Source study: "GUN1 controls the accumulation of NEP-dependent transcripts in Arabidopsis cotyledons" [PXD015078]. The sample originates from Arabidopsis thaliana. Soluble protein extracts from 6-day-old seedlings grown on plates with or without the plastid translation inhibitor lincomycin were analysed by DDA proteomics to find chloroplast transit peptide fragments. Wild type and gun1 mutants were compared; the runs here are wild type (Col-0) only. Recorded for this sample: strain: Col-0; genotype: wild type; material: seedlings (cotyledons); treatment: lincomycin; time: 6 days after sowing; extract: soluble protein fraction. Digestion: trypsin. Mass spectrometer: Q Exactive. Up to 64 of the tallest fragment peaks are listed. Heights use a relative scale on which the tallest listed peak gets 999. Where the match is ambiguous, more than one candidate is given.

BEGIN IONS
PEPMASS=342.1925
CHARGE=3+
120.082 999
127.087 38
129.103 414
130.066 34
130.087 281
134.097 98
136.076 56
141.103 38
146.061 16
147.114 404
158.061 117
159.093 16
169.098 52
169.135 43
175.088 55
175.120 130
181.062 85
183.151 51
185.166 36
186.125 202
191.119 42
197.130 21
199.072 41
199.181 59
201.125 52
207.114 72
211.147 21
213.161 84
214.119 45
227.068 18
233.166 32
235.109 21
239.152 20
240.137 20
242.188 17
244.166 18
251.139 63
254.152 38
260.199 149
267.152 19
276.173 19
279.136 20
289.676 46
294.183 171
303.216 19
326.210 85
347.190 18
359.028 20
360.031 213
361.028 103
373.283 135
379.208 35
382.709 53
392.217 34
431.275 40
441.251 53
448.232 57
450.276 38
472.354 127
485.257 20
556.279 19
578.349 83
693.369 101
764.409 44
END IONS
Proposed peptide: LFADFQKR 99%
PTMs: none | Elemental formula: C48H73N13O12 | Precursor error: +5.4 ppm | Bonds covered: 6 of 7 | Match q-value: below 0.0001 | Order not fixed by the main ion series: L1-F2
Peaks accounted for:
120.082 → imm(F)
175.120 → y1
233.166 → a2
289.676 → y4++
303.216 → y2
347.190 → y5++
382.709 → y6++
431.275 → y3
578.349 → y4
693.369 → y5
764.409 → y6